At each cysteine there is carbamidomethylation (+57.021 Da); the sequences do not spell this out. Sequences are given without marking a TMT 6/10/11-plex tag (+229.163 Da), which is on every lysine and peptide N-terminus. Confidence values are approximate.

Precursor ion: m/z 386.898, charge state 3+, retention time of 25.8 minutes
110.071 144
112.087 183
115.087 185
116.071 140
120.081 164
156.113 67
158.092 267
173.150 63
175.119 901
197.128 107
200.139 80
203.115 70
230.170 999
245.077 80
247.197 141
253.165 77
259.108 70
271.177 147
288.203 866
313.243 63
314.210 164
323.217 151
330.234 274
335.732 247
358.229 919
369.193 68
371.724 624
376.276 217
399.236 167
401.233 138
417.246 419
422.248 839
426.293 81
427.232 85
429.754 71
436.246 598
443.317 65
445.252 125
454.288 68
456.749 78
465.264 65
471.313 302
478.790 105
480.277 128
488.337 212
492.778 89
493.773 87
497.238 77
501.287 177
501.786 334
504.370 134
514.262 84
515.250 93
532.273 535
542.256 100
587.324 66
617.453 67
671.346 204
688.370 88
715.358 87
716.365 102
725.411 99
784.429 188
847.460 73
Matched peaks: y1 +R 175.119 | y2 +L 288.203 | y3 +E 417.246 | y4 +D 532.273 | y5 +R 688.370 | y6++ +L 401.233 | b1 +Q 358.229 | b2 +L 471.313 | b3++ +R 314.210 | b4++ +D 371.724 | b5++ +E 436.246 | y1-NH3 158.092 | y2-NH3 271.177 | y3-H2O 399.236 | y4-H2O 514.262 | y4-NH3 515.250 | y5-NH3 671.346 | y6-NH3 784.429 | b2-NH3 454.288 | b4-NH3 725.411 | a1 330.234 | a2 443.317 | internal DE 245.077 | Imm-R-NH3 112.087 | whole tag 230.170
Putative peptide: QLRDELR (very strong)
Elemental formula: C46[13C]4H88N15[15N]O15; Explained intensity: 62%; Protein: Transcriptional repressor p66-beta (GATAD2B, Q8WXI9); Position in protein: 168-174; Taxon: Homo sapiens; Neutral mass: 1157.672 Da; Residues the ladder does not order: none

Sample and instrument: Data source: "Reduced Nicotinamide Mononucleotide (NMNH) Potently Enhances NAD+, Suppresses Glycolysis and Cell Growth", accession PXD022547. Source species: Homo sapiens. Recorded for this sample: material: cultured cells. Digestion of the proteins employed trypsin. MS2 spectra: HCD, acquired on Orbitrap Fusion Lumos.